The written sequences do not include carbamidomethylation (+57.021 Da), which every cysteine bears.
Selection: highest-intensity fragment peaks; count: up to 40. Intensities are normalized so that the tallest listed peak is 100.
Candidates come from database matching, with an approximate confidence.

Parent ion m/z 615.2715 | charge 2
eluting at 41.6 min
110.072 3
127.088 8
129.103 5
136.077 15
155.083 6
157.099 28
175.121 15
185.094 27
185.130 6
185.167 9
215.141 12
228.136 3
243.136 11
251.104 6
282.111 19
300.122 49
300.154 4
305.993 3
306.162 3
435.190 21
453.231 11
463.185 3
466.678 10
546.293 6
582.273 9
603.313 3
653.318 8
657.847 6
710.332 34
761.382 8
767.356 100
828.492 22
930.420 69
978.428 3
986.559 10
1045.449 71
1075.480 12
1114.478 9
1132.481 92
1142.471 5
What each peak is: 175.121 -> y1 +R, 306.162 -> y2 +M, 453.231 -> y3 +F, 582.273 -> y4 +E, 653.318 -> y5 +A, 710.332 -> y6 +G, 767.356 -> y7 +G, 930.420 -> y8 +Y, 1045.449 -> y9 +D, 1132.481 -> y10 +S, 185.094 -> b2 +PS, 300.122 -> b3 +D, 463.185 -> b4 +Y, 1114.478 -> y10-H2O, 282.111 -> b3-H2O, 157.099 -> a2, 435.190 -> a4, 136.077 -> Imm-Y
Shortlist:
1) PSDYGGAEFMR, probability 99%
Mods: none; Chemical formula: C53H76N14O18S; Precursor error: +8.3 ppm; Share of listed intensity explained: 78%; Bonds covered: 10 of 10; Neutral mass: 1228.528 Da; Order taken from the database: none

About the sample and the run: Sampled organism(s): Homo sapiens. Fragmentation type: HCD.